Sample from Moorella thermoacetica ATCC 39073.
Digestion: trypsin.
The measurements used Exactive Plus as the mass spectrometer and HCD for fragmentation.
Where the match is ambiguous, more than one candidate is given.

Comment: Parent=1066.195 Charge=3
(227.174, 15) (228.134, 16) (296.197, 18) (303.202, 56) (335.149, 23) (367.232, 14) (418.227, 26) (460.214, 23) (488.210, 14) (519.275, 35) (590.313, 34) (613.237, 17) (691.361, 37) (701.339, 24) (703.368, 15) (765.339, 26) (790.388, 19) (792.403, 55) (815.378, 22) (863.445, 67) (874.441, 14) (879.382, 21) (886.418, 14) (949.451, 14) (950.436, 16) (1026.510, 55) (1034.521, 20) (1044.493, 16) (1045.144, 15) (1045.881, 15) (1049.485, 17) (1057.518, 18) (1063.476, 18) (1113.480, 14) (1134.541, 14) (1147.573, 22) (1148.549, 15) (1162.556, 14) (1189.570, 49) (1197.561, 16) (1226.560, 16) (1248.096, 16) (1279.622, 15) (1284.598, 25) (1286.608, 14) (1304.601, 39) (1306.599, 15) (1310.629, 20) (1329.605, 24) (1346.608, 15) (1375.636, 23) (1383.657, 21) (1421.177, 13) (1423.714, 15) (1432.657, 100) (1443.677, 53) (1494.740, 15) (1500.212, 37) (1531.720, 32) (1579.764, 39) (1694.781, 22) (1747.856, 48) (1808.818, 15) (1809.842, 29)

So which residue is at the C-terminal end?
Lysine [K].

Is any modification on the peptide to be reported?
No reportable modification.

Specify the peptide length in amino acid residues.
Number of residues: 30.

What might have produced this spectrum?
VVIGGNYIDETVKNYVGADYYATTATDGVK
Assignment confidence: secure

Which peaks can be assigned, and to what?
228.134 (internal IGG) | 303.202 (y3) | 418.227 (y4) | 519.275 (y5) | 590.313 (y6) | 691.361 (y7) | 703.368 (b7) | 792.403 (y8) | 863.445 (y9) | 874.441 (b16-17^2) | 1026.510 (y10) | 1189.570 (y11) | 1304.601 (y12) | 1375.636 (y13) | 1432.657 (y14) | 1531.720 (y15) | 1694.781 (y16) | 1808.818 (y17)

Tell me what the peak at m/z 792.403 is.
The signal at m/z 792.403 corresponds to y8, namely the last 8 residues (TTATDGVK), charge 1+.

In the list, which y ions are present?
y3, y4, y5, y6, y7, y8, y9, y10, y11, y12, y13, y14, y15, y16 and y17.

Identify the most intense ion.
The annotation at m/z 1432.657 is y14, which stands for the last 14 residues (GADYYATTATDGVK), charge 1+.